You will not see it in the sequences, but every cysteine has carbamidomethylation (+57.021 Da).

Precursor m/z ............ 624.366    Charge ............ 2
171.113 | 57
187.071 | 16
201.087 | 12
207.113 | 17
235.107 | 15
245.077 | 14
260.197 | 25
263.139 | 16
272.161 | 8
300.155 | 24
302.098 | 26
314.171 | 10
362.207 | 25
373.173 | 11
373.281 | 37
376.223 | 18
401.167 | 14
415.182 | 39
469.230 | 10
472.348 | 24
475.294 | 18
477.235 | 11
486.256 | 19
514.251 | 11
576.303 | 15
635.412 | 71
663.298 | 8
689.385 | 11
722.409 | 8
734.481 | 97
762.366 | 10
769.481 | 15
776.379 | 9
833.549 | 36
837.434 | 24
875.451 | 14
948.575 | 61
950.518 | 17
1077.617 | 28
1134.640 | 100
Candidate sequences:
  LGEDVVYVLIK [secure, 99%]
Calculated mass: 1246.7173 Da | Share of listed intensity explained: 83% | Bond coverage: 9 of 10 | Protein match: 3-dehydroquinate synthase homolog (aq_1922, O67751) | Position in protein: 55-65 | Stretches of unproven order: I10-K11
Fragment annotation:
- b2, 171.113
- int. GE, 187.071
- int. ED, 245.077
- y2, 260.197
- int. VY, 263.139
- a3, 272.161
- b3, 300.155
- int. GED, 302.098
- int. DVV, 314.171
- int. VVY, 362.207
- y3, 373.281
- int. YVL, 376.223
- int. GEDV, 401.167
- b4, 415.182
- y4, 472.348
- int. VYVL, 475.294
- int. DVVY, 477.235
- a5, 486.256
- b5, 514.251
- y5, 635.412
- y6, 734.481
- b7, 776.379
- y7, 833.549
- b8, 875.451
- y8, 948.575
- y9, 1077.617
- y10, 1134.640

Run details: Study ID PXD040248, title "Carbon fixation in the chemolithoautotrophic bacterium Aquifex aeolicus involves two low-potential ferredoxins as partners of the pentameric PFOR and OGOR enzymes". This sample is of Aquifex aeolicus origin. Experimental condition: strain: VF5; material: cells; medium: SME mineral medium with H2/CO2 and thiosulfate; time: late exponential phase; extract: soluble fraction. Peptides were generated by digestion with trypsin. MS2 spectra: HCD, acquired on Q Exactive.